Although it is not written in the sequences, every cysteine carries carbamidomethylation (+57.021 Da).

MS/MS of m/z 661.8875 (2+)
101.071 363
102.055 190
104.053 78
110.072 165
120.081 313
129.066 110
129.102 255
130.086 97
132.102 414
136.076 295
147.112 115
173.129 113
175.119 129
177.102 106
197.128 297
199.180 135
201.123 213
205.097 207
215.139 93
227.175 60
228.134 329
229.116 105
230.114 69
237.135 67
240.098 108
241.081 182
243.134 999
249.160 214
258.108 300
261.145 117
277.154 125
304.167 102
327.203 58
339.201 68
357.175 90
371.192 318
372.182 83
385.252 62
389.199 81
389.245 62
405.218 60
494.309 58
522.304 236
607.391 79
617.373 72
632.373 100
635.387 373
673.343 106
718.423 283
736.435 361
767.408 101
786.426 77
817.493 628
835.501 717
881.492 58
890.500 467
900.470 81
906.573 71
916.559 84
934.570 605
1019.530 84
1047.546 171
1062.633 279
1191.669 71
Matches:
  VTLAHLTVVQEL | 0.99
Modifications: none; Calculated mass: 1321.7606 Da; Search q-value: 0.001; Protein: Vitellogenin (NEMVEDRAFT_v1g205229, A7S177); Location: 487-498; Species: Nematostella vectensis; Peptide ends: one end was not made by the enzyme
Peak assignments:
101.071	immonium Q
102.055	immonium E
110.072	immonium H
132.102	y1
173.129	a2
197.128	int TL-H2O
201.123	b2
215.139	int TL
228.134	int VQ
230.114	int QE-CO
240.098	int QE-H2O
243.134	y2-H2O
258.108	int QE
261.145	y2
327.203	int VVQ
357.175	int VQE
371.192	y3-H2O
372.182	y3-NH3
389.199	y3
494.309	a5
522.304	b5
607.391	a6
617.373	b6-H2O
635.387	b6
718.423	b7-H2O
736.435	b7
817.493	b8-H2O
835.501	b8
906.573	a9
916.559	b9-H2O
934.570	b9
1062.633	b10
1191.669	b11

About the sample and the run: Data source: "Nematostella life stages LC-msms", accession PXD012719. Taxonomy: Nematostella vectensis. Protein digestion was performed with trypsin. Acquired on Q Exactive. Fragment m/z values are singly charged equivalents where a charge could be assigned, and as recorded otherwise.